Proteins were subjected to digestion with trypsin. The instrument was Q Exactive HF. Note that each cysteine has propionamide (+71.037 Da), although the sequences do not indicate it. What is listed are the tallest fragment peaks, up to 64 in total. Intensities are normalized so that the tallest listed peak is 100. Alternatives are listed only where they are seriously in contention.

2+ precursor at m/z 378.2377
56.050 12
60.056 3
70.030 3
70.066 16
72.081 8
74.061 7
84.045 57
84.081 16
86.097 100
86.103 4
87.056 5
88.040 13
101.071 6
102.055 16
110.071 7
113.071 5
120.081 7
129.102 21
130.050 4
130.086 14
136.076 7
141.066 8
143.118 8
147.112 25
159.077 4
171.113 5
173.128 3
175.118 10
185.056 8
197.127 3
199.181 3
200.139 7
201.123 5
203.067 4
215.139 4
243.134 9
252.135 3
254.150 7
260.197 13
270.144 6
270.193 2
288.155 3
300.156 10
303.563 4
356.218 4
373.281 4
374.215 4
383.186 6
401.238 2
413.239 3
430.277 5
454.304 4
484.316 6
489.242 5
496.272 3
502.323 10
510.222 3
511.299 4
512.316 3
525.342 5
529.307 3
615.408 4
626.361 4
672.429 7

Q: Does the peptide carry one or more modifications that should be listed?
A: Yes, list dehydration on T1.

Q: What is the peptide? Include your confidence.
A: T(-h2o)GIEIIK - 90%

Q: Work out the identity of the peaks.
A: y1 at 147.112, y2 at 260.197, y3 at 373.281, y4 at 502.323, y5 at 615.408, y6 at 672.429, b2 at 141.066, b3 at 254.150, b5 at 496.272, y1-H2O at 129.102, y1-NH3 at 130.086, y4-H2O at 484.316, a1 at 56.050, a2 at 113.071, int(GIE) at 300.156, int(IEI) at 356.218, int(GIEI) at 413.239, imm. E-H2O at 84.045, imm. K-NH3 at 84.081, imm. L/I at 86.097, imm. E at 102.055

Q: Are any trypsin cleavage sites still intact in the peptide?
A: Zero missed sites.

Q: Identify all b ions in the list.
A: b2, b3 and b5.